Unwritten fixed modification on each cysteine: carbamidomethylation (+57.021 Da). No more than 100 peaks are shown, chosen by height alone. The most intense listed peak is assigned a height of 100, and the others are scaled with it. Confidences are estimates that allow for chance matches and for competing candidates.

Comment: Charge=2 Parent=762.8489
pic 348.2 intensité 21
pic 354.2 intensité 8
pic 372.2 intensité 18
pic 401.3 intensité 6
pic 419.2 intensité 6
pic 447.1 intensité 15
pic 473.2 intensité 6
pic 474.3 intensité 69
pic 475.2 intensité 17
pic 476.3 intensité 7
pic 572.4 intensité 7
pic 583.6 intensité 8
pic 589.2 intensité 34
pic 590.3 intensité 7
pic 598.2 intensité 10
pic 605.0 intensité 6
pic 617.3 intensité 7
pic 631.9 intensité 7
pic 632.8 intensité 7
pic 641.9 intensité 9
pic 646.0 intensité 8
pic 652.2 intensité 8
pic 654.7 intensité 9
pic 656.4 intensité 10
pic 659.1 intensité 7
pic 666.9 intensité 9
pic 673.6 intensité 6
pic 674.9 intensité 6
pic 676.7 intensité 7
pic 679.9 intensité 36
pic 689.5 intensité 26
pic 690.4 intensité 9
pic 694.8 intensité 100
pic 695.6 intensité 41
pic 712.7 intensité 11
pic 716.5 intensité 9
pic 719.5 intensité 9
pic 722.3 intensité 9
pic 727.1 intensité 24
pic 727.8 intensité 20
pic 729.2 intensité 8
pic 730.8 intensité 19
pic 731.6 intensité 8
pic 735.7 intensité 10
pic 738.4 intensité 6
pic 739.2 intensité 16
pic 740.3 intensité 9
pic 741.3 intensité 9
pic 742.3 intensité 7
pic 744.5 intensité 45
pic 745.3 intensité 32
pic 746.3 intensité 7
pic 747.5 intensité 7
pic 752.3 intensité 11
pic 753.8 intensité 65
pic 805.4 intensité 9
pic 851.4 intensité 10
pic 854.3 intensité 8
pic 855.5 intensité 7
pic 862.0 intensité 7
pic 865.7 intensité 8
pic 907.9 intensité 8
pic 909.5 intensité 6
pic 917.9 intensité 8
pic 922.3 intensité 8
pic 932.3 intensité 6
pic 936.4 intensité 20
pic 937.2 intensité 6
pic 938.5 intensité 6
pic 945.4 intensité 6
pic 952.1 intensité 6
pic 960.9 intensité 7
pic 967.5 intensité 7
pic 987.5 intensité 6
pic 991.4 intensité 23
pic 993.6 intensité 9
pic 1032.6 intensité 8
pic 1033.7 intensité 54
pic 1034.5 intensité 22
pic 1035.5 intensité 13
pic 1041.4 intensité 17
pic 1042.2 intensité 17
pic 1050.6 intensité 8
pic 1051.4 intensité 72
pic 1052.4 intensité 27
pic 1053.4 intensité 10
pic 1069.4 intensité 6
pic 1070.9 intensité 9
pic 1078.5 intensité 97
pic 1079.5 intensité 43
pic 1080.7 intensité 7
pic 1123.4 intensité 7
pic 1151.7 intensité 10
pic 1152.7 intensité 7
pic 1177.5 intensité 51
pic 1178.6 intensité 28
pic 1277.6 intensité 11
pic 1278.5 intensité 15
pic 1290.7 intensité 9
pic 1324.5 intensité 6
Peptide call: M(ox)SLVSCELDPETK
Certainty: very strong
PTMs: oxidation on M1
Error: -1.0 ppm
Backbone bonds with an ion: 8 of 12
Ions assigned: 348.2 b_3 | 419.2 a_4 | 447.1 b_4 | 474.3 y_4 | 475.2 y_4 13C | 589.2 y_5 or y_10++ | 689.5 y_12++ | 753.8 precursor-H2O++ | 805.4 b_7-H2O | 936.4 b_8 | 991.4 y_8 | 1051.4 b_9 | 1052.4 b_9 13C | 1078.5 y_9 | 1079.5 y_9 13C | 1177.5 y_10 | 1178.6 y_10 13C | 1277.6 b_11 | 1290.7 y_11

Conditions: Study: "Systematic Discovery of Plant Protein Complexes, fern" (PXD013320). Species sampled: Ceratopteris richardii. Sample conditions: run type: fraction series; material: frond extract; extract: native extract, size exclusion chromatography. The sample was digested using trypsin. For these measurements the instrument was Orbitrap Fusion. MS2 resolution: low (0.5 m/z tolerance).